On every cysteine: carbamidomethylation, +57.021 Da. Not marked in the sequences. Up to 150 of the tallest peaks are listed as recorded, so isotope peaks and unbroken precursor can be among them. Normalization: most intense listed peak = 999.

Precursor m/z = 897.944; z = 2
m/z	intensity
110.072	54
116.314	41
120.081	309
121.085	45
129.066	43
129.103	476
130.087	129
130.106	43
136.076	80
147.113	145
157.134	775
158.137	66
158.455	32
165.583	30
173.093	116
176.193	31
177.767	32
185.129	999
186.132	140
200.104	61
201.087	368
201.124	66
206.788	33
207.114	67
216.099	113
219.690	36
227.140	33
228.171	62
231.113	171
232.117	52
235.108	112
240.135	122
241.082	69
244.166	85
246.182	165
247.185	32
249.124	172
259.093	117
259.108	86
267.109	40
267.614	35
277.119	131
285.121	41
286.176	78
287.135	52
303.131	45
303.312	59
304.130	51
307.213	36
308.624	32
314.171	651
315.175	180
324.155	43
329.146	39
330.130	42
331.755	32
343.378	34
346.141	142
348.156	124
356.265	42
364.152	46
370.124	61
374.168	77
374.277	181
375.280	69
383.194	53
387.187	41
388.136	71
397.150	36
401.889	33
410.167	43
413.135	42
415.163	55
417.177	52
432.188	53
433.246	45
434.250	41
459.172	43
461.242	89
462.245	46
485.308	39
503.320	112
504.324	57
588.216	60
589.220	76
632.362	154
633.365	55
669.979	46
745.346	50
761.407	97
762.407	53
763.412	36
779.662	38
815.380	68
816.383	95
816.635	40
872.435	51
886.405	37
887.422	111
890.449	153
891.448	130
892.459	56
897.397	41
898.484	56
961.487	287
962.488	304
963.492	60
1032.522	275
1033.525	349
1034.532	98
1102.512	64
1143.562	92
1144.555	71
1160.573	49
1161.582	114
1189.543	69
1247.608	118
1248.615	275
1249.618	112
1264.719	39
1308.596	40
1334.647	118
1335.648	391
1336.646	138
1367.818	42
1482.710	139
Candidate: LAEFSSQAAEEEEKVK
P(correct): 99%
PTMs: none
Molecular formula: C77H123N19O30
Calculated monoisotopic mass: 1793.8683 Da
Intensity explained: 73%
Bonds covered: 14 of 15
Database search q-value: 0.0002
Protein: Myosin-14 (Myh14, Q6URW6)
Position in protein: 1029-1044
Organism: Mus musculus
Precursor neutral mass: 1793.873 Da
Order not fixed by the main ion series: L1-A2
Peaks accounted for: 120.081 is Imm-F | 121.085 is Imm-F isotope | 129.103 is y1-H2O | 130.087 is y1-NH3 | 130.106 is y1-H2O isotope | 147.113 is y1 | 157.134 is a2 | 158.137 is a2 isotope | 173.093 is internal AE-CO | 185.129 is b2 | 186.132 is b2 isotope | 200.104 is internal QA | 201.087 is internal AE | 207.114 is internal FS-CO | 216.099 is internal SQ | 228.171 is y2-H2O | 235.108 is internal FS | 241.082 is internal EE-H2O | 246.182 is y2 | 247.185 is y2 isotope | 249.124 is internal EF-CO | 259.093 is internal EE | 259.108 is internal EF-H2O | 277.119 is internal EF | 285.121 is internal SSQ-H2O | 286.176 is a3 | 287.135 is internal SQA | 303.131 is internal SSQ | 314.171 is b3 | 315.175 is b3 isotope | 330.130 is internal AEE | 346.141 is internal EFS-H2O | 348.156 is internal AEF | 356.265 is y3-H2O | 364.152 is internal EFS | 370.124 is internal EEE-H2O | 374.168 is internal SSQA | 374.277 is y3 | 375.280 is y3 isotope | 387.187 is internal EEK | 388.136 is internal EEE | 433.246 is a4 | 459.172 is internal AEEE | 461.242 is b4 | 462.245 is b4 isotope | 485.308 is y4-H2O | 503.320 is y4 | 504.324 is y4 isotope | 632.362 is y5 | 633.365 is y5 isotope | 761.407 is y6 | 762.407 is y6 isotope | 763.412 is y6 2nd isotope | 816.383 is b8-H2O | 872.435 is y7-H2O | 887.422 is b9-H2O | 890.449 is y7 | 891.448 is y7 isotope | 892.459 is y7 2nd isotope | 961.487 is y8 | 962.488 is y8 isotope | 963.492 is y8 2nd isotope | 1032.522 is y9 | 1033.525 is y9 isotope | 1034.532 is y9 2nd isotope | 1143.562 is y10-NH3 | 1144.555 is y10-NH3 isotope | 1160.573 is y10 | 1247.608 is y11 | 1334.647 is y12

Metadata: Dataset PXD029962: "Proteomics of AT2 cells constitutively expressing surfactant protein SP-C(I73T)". The sample was prepared from Mus musculus. The sample: strain: C57BL/6J; material: isolated lung alveolar type 2 cells; genotype: Sftpc I73T knock-in with Emc3 deletion in AT2 cells (I73T/CreERT;Emc3 flox/flox). Enzyme: trypsin. Which instrument and fragmentation? Q Exactive HF and HCD.